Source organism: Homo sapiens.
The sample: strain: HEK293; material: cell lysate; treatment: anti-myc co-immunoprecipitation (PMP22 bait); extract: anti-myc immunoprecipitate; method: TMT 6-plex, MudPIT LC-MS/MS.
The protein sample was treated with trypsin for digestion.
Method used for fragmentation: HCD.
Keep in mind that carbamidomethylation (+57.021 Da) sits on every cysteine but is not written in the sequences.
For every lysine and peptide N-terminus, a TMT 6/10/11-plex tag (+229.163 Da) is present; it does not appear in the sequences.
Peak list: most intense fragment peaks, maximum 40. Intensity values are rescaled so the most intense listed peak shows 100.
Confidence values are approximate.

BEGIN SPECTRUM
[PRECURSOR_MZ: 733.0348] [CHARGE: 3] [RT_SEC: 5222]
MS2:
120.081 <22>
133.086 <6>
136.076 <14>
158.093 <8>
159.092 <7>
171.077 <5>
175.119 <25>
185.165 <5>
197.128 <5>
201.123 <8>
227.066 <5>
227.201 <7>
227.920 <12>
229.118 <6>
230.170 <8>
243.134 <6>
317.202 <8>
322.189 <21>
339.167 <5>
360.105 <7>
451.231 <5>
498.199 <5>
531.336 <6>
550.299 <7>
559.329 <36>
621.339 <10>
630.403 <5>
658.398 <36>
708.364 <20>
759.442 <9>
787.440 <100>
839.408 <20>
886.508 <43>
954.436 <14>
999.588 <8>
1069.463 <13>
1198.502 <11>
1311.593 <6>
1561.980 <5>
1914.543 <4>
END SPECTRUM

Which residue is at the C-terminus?
The residue is arginine (R).

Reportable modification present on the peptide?
No modification to report.

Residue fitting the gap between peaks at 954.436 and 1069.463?
Spacing 115.027 -> aspartate (D), residue mass 115.027.

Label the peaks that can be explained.
175.119 -> y1; 322.189 -> y2; 451.231 -> y3; 550.299 -> y4; 621.339 -> y5; 708.364 -> y6; 839.408 -> y7; 954.436 -> y8; 1069.463 -> y9; 1198.502 -> y10; 1311.593 -> y11; 317.202 -> b1; 559.329 -> b3; 658.398 -> b4; 787.440 -> b5; 886.508 -> b6; 999.588 -> b7; 158.093 -> y1-NH3; 531.336 -> a3; 630.403 -> a4; 759.442 -> a5; 201.123 -> EV-CO internal; 229.118 -> EV internal; 243.134 -> LE internal; 360.105 -> EDD internal; 120.081 -> Imm-F; 230.170 -> whole tag

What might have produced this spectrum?
* SLEVEVLEDDMSAVEFR (99%)

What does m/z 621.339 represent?
m/z 621.339 is assigned as y5, that is, the last 5 residues (AVEFR), charge 1+.

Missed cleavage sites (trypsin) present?
Missed sites: 0.

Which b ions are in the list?
b1, b3, b4, b5, b6 and b7.